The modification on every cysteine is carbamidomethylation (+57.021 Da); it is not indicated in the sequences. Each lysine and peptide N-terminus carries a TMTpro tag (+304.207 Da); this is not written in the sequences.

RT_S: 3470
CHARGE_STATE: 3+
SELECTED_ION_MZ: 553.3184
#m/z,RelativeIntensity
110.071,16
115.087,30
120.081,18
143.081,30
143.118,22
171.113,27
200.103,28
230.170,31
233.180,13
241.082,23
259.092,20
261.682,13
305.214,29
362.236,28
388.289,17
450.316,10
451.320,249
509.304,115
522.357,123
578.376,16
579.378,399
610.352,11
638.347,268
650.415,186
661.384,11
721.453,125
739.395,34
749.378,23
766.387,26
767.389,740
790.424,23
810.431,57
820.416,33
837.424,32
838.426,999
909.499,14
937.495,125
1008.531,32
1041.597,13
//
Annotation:
b5: 838.426
b4: 767.389
y3: 579.378
b3: 638.347
y1: 451.320
y4: 650.415
y5: 721.453
b6: 937.495
y2: 522.357
b2: 509.304
a5: 810.431
a4: 739.395
b5-H2O: 820.416
b7: 1008.531
internal-AA: 143.081
internal-AA-CO: 115.087
cleaved tag: 305.214
b1: 362.236
internal-AAG: 200.103
internal-AV: 171.113
internal-EE-H2O: 241.082
b4-H2O: 749.378
internal-AV-CO: 143.118
internal-EE: 259.092
immonium F: 120.081
a6: 909.499
y2++: 261.682
a3: 610.352
Potential peptides:
* GFEEAVAAGAK 0.99
Chemical formula: C62[13C]14H122N14[15N]4O22
Theoretical neutral mass: 1656.9332 Da
Error: +0.1 ppm
Bonds covered: 10 of 10
Protein: Hydroxymethylglutaryl-CoA lyase, mitochondrial (Hmgcl, P97519)
Location: 112-122
Protein's organism: Rattus norvegicus
Precursor neutral mass: 1656.933 Da
Residues the ladder does not order: none

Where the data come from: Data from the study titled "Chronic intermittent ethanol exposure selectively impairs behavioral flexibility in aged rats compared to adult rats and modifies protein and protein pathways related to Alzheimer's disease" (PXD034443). Sample from Rattus norvegicus. Sample conditions: material: hippocampus; time: young adult (8 weeks old at start); tmt mix: ethanol gavage and water gavage rats; fraction: 24. Peptides were generated by digestion with trypsin. Spectrometer: Q Exactive HF.